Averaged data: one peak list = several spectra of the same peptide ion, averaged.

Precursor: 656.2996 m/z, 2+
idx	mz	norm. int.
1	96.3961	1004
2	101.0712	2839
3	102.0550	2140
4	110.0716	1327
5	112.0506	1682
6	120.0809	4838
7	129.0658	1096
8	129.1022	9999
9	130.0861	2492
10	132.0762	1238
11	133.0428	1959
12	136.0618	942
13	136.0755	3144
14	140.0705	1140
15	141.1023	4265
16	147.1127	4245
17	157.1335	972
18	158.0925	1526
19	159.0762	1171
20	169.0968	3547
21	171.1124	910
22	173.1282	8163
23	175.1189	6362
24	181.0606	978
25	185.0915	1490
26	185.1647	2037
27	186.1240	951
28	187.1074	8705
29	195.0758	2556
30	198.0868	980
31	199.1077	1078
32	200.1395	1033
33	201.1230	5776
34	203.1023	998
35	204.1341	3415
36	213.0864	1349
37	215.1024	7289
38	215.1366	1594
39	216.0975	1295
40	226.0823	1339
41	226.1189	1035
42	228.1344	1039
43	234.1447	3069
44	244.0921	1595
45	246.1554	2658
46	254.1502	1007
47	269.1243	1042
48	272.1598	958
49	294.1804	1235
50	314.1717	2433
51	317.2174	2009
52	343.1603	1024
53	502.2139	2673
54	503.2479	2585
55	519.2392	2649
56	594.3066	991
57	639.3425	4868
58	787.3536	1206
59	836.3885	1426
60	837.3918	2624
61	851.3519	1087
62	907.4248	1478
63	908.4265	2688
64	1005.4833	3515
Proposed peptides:
1. DVVIGM[+15.9949]GACTDSK (high)
Modified residues: oxidation on M6 | Elemental formula: C52H90N14O21S2 | Bonds covered: 4 of 12 | Source protein: Purine nucleoside phosphorylase DeoD-type (deoD, P0ABP8) | Protein positions: 103-115 | Protein's organism: Escherichia coli | Residues whose order the peaks leave open: D1-V2, I4-D11
Fragment annotation: y1-H2O 129.1022, y1-NH3 130.0861, y1 147.1127, a2 187.1074, b2 215.1024, y2 234.1447, b3 314.1717

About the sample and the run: Origin (species): Escherichia coli. Fragmentation: HCD.